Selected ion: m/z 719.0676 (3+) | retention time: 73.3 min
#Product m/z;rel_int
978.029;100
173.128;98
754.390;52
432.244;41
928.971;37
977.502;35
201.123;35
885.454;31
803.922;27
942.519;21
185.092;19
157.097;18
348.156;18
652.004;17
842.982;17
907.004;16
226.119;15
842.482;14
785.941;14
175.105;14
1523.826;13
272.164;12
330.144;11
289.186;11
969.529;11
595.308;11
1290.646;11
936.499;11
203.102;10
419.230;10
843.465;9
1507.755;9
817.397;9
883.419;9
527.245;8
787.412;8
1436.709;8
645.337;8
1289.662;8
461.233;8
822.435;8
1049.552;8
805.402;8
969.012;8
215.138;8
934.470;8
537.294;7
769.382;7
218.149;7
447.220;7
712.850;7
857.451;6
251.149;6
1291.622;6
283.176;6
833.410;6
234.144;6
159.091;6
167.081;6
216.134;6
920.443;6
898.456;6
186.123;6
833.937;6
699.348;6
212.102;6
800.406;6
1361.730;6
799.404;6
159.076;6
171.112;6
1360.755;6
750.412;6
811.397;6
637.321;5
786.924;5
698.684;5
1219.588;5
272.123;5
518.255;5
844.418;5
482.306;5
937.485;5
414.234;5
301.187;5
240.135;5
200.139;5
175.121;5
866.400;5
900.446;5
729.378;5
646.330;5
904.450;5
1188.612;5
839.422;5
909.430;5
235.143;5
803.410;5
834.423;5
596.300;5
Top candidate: TVAAELAIFRVFNKYPTSK
Est. probability: 0.99
PTMs: none; Error: -1.3 ppm; Share of listed intensity explained: 36%; Bonds covered: 10 of 18; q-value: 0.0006; Taxon: Mus musculus; Order not shown by the fragments: T1-V2, I8-F12, N13-K14, P16-T17, S18-K19
Annotation:
- y(2), 234.14
- y(4), 432.24
- y(5), 595.31
- y(7)²⁺, 419.23
- y(12)²⁺, 750.41
- y(13)²⁺, 785.94
- y(14)²⁺, 842.48
- y(15)²⁺, 907.00
- y(16)²⁺, 942.52
- y(17)²⁺, 978.03
- b(2), 201.12
- b(3), 272.16
- y(2)-H2O, 216.13
- y(4)-H2O, 414.23
- y(17)-NH3²⁺, 969.53
- a(2), 173.13
- int(AAE), 272.12
- y(14)²⁺ 13C, 842.98

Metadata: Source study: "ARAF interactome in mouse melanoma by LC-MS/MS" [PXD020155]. The sample originates from Mus musculus. Recorded for this sample: strain: NRAS-mutated mouse melanoma cells; material: cultured melanoma cells; medium: HAM F-12 with 10% fetal bovine serum; extract: anti-ARAF immunoprecipitation, on-bead tryptic digest. Proteins were subjected to digestion with trypsin. Fragment spectra were generated by HCD and measured on Q Exactive HF-X.